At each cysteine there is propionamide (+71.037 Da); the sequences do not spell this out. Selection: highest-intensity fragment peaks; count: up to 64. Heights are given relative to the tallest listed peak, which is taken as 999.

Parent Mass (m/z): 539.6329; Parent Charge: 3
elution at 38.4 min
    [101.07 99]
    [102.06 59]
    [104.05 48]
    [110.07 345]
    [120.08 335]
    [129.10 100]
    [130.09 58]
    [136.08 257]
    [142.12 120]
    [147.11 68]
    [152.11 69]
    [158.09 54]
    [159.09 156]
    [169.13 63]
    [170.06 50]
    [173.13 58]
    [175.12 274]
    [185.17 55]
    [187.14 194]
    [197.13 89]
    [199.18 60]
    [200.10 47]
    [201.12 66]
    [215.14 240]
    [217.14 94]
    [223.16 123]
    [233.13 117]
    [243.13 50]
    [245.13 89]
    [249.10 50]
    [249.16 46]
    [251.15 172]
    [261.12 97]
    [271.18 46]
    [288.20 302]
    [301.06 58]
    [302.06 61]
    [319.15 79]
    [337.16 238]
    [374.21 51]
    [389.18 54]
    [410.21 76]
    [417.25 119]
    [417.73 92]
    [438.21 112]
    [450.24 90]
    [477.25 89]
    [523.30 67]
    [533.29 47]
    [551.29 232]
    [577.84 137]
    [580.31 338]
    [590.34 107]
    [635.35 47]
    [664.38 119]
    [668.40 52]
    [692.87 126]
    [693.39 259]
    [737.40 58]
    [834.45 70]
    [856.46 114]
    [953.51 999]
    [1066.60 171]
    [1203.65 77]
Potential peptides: {"LTAQHLPYLYEIR": "very high"}
Modifications: none
Formula: C76H117N19O20
Precursor error: +2.9 ppm
Explained intensity: 69%
Bond coverage: 10 of 12
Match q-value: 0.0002
Order not shown by the fragments: L1-T2, A3-Q4
Marked peaks:
ion	m/z
immonium Q	101.07
immonium E	102.06
immonium H	110.07
immonium Y	136.08
y1-NH3	158.09
y1	175.12
a2	187.14
b2-H2O	197.13
internal-AQ	200.10
b2	215.14
internal-HL-CO	223.16
internal-PY-CO	233.13
internal-EI	243.13
internal-HL	251.15
internal-PY	261.12
y2-NH3	271.18
y2	288.20
internal-AQH	337.16
internal-LPY	374.21
y3	417.25
internal-TAQH	438.21
internal-AQHL	450.24
a5	523.30
b5-H2O	533.29
b5	551.29
y4	580.31
b6	664.38
y11-H2O^2+	692.87
y5	693.39
y6	856.46
y7	953.51
y8	1066.60
y9	1203.65

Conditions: Digestion enzyme: trypsin. MS/MS acquired on Q Exactive.